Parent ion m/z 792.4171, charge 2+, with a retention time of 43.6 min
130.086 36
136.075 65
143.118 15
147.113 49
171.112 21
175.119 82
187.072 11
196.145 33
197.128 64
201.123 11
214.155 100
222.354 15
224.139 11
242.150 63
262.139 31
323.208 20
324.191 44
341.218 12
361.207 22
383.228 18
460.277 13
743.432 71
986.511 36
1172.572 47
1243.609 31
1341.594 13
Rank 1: QIVAN(deam)AGGEPSVVVN(deam)K
How sure: 98%
Mods: deamidation on N5 and deamidation on N15 | Intensity explained: 70% | Cleavages seen: 9 of 15 | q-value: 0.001 | Neutral mass: 1582.820 Da | Order not shown by the fragments: Q1-I2, N5-A6, G7-E9, P10-V12
Matched peaks:
147.113 → y1
262.139 → y2
361.207 → y3
460.277 → y4
743.432 → y7
986.511 → y10
1172.572 → y12
1243.609 → y13
242.150 → b2
341.218 → b3
130.086 → y1-NH3
224.139 → b2-H2O
323.208 → b3-H2O
324.191 → b3-NH3
214.155 → a2
143.118 → int. VA-CO
171.112 → int. VA
187.072 → int. AN(deam)
383.228 → int. PSVV

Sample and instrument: The proteins were cleaved with trypsin. The measurements were made on Q Exactive.